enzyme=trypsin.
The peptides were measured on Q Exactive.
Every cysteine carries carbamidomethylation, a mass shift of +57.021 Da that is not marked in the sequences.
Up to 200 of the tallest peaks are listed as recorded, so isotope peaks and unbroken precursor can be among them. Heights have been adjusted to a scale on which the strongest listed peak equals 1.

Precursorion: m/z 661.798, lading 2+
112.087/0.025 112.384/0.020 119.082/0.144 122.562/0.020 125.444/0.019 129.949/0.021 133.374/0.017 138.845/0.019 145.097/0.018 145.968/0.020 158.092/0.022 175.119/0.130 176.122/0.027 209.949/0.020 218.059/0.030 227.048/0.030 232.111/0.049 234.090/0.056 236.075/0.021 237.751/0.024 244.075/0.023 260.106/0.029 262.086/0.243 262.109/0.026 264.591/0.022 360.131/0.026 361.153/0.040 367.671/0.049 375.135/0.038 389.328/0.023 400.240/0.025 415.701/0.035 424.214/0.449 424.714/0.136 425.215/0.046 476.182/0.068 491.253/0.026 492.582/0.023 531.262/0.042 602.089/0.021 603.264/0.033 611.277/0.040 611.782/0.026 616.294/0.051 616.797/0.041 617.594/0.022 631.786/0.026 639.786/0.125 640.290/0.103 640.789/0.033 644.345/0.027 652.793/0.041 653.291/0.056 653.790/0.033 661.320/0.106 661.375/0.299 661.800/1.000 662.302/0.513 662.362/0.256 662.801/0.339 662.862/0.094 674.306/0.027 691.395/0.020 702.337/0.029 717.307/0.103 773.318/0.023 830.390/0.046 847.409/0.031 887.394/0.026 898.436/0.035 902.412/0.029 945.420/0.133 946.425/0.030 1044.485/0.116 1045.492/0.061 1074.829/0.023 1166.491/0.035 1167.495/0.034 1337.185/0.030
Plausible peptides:
- TCVDINECRR: 99%
Molecular formula: C50H87N19O19S2
Backbone bonds with an ion: 7 of 9
Order not shown by the fragments: N6-E7, C8-R9
Fragment assignments:
imm(R-NH3)	112.087
y1-NH3	158.092
y1	175.119
y1 iso1	176.122
internal CV-CO	232.111
a2	234.090
b2-H2O	244.075
internal CV	260.106
b2	262.086
b3	361.153
y5^2	367.671
internal CVD	375.135
y6-NH3^2	415.701
y6^2	424.214
y6^2 iso1	424.714
y6^2 iso2	425.215
b4	476.182
y3	491.253
y8^2	531.262
y4-NH3	603.264
y9^2	611.277
y9^2 iso1	611.782
parent-H2O^2	652.793
parent-NH3^2	653.291
parent-NH3^2 iso1	653.790
parent^2	661.800
parent^2 iso1	662.302
parent^2 iso2	662.801
y5-NH3	717.307
y6-NH3	830.390
y7-NH3	945.420
y7-NH3 iso1	946.425
y8-NH3	1044.485
y8-NH3 iso1	1045.492